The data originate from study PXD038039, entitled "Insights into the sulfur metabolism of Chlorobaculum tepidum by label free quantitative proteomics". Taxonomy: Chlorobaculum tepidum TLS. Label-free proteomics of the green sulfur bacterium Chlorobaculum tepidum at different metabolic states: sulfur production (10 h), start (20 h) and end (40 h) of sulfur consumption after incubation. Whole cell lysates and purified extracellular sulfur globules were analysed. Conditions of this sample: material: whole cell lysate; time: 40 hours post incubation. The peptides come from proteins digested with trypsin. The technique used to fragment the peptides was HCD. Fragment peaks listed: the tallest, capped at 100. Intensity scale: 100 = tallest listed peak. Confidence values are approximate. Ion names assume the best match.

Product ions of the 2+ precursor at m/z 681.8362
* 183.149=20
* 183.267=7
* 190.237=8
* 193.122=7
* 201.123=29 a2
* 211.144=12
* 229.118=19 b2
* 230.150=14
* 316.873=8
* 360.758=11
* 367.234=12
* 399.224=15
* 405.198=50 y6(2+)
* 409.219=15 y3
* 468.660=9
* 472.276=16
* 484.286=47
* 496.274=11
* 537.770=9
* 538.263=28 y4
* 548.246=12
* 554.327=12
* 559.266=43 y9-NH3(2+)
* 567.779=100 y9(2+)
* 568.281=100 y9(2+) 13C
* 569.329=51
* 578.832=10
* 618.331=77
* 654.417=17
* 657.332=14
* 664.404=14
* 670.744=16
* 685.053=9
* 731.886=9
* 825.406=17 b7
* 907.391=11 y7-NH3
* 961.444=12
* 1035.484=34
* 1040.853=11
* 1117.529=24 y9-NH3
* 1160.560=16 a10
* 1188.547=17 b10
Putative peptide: VEPLDRDEAYR [near certain, 99%]
Mass error: +0.2 ppm
Matched intensity: 48%
Protein match: DUF1997 domain-containing protein (CT0122, Q8KG46)
Species: Chlorobaculum tepidum
Observed mass: 1361.658 Da